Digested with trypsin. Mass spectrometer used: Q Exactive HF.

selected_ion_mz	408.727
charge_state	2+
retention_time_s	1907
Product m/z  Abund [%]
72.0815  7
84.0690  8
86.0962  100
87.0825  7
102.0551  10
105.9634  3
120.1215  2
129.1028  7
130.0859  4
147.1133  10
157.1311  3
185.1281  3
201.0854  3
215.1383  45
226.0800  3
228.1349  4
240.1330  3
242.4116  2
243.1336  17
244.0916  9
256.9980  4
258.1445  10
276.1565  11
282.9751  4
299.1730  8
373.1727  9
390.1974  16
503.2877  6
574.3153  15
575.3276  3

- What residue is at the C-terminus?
  Lysine, i.e. K.

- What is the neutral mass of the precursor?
  815.439 Da, i.e. (m/z − 1.00728) × 2.

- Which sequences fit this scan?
  1) LEALNEK, firm, 99%

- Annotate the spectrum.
  147.1133  y1 +K
276.1565  y2 +E
390.1974  y3 +N
503.2877  y4 +L
574.3153  y5 +A
243.1336  b2 +LE
129.1028  y1-H2O
130.0859  y1-NH3
258.1445  y2-H2O
373.1727  y3-NH3
215.1383  a2
185.1281  int. AL
201.0854  int. EA
228.1349  int. LN
244.0916  int. NE
299.1730  int. ALN
86.0962  immonium L/I
102.0551  immonium E

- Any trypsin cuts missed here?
  No missed sites.

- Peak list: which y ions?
  y1, y2, y3, y4 and y5.

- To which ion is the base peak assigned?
  Peak at m/z 86.0962, assigned immonium L/I: the immonium ion of leucine or isoleucine.

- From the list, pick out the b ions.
  b2.